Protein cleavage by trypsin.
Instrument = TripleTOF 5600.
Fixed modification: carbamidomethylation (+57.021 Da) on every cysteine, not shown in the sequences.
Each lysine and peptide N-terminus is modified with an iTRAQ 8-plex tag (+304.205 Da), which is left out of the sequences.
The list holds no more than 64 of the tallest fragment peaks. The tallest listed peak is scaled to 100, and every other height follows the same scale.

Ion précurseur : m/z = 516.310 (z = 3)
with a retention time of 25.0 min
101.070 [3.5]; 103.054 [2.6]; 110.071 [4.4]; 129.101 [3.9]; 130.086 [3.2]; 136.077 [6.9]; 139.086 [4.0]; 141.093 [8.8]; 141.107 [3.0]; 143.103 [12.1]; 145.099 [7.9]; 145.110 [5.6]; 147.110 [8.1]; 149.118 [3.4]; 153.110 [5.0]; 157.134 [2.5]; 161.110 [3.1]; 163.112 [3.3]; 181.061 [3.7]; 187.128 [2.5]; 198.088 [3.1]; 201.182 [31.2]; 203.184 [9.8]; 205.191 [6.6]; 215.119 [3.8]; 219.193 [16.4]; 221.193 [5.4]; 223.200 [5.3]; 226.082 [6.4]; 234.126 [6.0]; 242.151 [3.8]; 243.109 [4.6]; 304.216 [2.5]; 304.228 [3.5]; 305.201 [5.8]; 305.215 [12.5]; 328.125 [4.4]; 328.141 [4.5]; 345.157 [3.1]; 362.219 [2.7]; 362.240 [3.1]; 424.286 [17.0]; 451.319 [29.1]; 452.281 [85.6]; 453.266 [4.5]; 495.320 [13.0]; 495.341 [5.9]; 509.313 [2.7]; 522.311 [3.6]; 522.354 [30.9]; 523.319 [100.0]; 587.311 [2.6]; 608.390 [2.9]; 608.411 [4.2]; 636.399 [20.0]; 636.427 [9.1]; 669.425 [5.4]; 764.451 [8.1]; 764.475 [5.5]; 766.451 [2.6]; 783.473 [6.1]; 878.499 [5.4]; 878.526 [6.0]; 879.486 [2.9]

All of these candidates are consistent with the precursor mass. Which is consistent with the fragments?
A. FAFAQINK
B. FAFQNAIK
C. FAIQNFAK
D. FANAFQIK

The peptide is FAIQNFAK (C). How many b and y ions match? 3 for A, 3 for B, 9 for C and 3 for D.

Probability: 0.99
Fragment assignments:
  523.319 b2
  452.281 b1
  522.354 y2
  451.319 y1
  636.399 b3
  424.286 a1
  495.320 a2
  305.215 tag ion
  764.451 b4
  783.473 y4
  878.499 b5
  669.425 y3
  243.109 internal QN
  608.411 a3
  242.151 internal IQ
  101.070 imm Q